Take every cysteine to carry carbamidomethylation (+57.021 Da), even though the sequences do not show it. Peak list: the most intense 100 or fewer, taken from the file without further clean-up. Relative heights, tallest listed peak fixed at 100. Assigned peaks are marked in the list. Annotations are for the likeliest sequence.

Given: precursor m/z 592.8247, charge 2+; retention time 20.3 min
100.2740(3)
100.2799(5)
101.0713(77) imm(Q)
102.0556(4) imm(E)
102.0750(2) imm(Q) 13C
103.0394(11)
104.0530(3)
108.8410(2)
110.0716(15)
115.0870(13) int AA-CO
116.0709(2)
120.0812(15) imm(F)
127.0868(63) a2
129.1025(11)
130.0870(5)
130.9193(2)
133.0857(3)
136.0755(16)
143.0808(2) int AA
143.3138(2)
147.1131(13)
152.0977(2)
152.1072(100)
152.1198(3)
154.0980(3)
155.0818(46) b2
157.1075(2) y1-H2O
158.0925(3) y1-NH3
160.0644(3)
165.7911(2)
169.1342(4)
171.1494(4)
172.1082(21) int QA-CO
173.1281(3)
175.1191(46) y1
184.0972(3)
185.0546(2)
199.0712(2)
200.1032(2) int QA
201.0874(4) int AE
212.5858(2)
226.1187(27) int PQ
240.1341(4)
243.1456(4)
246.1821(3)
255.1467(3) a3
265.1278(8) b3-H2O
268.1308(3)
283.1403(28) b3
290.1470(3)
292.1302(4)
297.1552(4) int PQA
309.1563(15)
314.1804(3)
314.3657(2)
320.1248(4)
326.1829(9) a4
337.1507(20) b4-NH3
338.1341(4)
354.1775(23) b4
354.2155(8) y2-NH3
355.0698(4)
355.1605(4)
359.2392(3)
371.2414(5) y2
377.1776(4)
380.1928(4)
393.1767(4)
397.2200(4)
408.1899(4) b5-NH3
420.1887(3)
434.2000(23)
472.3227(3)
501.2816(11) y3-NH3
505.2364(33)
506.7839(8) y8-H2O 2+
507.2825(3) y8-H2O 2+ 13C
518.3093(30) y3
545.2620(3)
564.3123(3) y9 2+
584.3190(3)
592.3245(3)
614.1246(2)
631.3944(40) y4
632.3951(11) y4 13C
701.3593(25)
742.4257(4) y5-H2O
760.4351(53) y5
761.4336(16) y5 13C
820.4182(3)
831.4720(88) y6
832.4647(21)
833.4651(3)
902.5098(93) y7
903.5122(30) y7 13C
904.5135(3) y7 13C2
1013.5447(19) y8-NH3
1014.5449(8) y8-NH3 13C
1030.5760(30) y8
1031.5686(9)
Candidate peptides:
#1 GPQAAEIFK(cr)R | 99%
Molecular formula: C54H85N15O15 | Theoretical neutral mass: 1183.6350 Da | Bonds covered: 9 of 9 | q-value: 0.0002

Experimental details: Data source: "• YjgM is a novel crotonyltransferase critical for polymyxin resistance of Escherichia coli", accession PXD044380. The biological source of the sample is Escherichia coli. Sample details: material: whole-cell protein; genotype: wild type; extract: crotonyl-lysine peptide enrichment. Protein cleavage by trypsin. The fragmentation method was HCD, and the measurements were made on Q Exactive.